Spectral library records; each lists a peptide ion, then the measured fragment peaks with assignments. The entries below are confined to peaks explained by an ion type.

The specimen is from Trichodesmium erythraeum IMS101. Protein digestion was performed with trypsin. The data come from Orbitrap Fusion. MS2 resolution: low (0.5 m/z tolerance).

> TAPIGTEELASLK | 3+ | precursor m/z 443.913
- 129.0 | 0.289 y1-18,
- 145.0 | 1.000 a2,
- 147.0 | 0.501 y1,
- 173.1 | 0.433 b2,
- 260.2 | 0.496 y2,
- 270.0 | 0.313 b3,
- 347.2 | 0.748 y3,
- 365.1 | 0.176 b4-18,
- 400.2 | 0.203 b8^2+ or y4-18,
- 418.2 | 1.000 y4,
- 419.2 | 0.362 y4 isotope,
- 531.3 | 0.640 y5,
- 532.3 | 0.232 y5 isotope,
- 592.2 | 0.186 b12^2+,
- 652.3 | 0.294 b7-18,
- 660.3 | 0.347 y6,
- 930.4 | 0.163 y9-17,
- 947.4 | 0.182 y9
Confidence in the match: 0.99

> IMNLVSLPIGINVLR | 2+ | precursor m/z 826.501
- 175.1 | 0.041 y1,
- 217.0 | 0.067 a2,
- 227.1 | 0.037 b2-18,
- 245.1 | 0.095 b2,
- 288.1 | 0.035 y2,
- 342.1 | 0.033 b3-17,
- 359.1 | 0.499 b3,
- 360.1 | 0.044 b3 isotope,
- 387.1 | 0.035 y3,
- 444.2 | 0.080 a4,
- 472.2 | 0.076 b4,
- 501.2 | 0.048 y4,
- 541.1 | 0.094 y10^2+,
- 654.2 | 0.061 y6-17,
- 671.3 | 0.064 y6,
- 864.4 | 0.062 y8-17,
- 881.4 | 1.000 y8,
- 994.5 | 0.138 y9,
- 995.6 | 0.055 y9 isotope,
- 1063.5 | 0.038 y10-18,
- 1081.6 | 0.806 y10,
- 1082.6 | 0.376 y10 isotope,
- 1180.6 | 0.308 y11,
- 1181.6 | 0.197 y11 isotope,
- 1407.8 | 0.041 y13
Confidence in the match: 0.99

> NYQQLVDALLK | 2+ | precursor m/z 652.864
- 136.0 | 0.427 imm. Y,
- 147.1 | 0.242 y1,
- 250.0 | 1.000 a2,
- 260.1 | 0.295 y2,
- 278.0 | 0.240 b2,
- 373.2 | 0.148 y3,
- 406.1 | 0.265 b3,
- 444.2 | 0.404 y4,
- 559.3 | 0.448 y5,
- 560.3 | 0.129 y5 isotope,
- 658.3 | 0.352 y6,
- 659.3 | 0.104 y6 isotope,
- 771.4 | 0.474 y7,
- 772.3 | 0.146 y7 isotope,
- 882.4 | 0.350 y8-17,
- 899.4 | 0.306 y8,
- 900.4 | 0.135 y8 isotope,
- 1010.5 | 0.463 y9-17,
- 1011.3 | 0.121 y9-17 isotope,
- 1027.5 | 0.148 y9 or b9-18
Confidence in the match: 0.99

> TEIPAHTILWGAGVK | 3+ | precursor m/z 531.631
- 147.0 | 0.174 y1,
- 159.0 | 0.142 imm. W,
- 203.0 | 0.826 a2,
- 213.0 | 0.079 b2-18,
- 231.0 | 1.000 b2,
- 303.1 | 0.149 y3,
- 374.1 | 0.101 y4,
- 431.2 | 0.256 y5,
- 541.2 | 0.253 y10^2+,
- 577.2 | 0.070 y11^2+,
- 601.2 | 0.116 b11-18^2+,
- 616.2 | 0.328 y12-18^2+,
- 617.2 | 0.396 y6,
- 618.2 | 0.151 y6 isotope,
- 625.3 | 0.268 y12^2+,
- 682.3 | 0.107 y13^2+,
- 730.3 | 0.473 y7,
- 731.4 | 0.149 y7 isotope,
- 843.4 | 0.372 y8,
- 844.4 | 0.201 y8 isotope,
- 926.4 | 0.094 y9-18,
- 944.4 | 0.460 y9,
- 945.5 | 0.274 y9 isotope,
- 1081.5 | 0.109 y10,
- 1082.4 | 0.075 y10 isotope,
- 1152.6 | 0.120 y11,
- 1153.6 | 0.091 y11 isotope
Confidence in the match: 0.99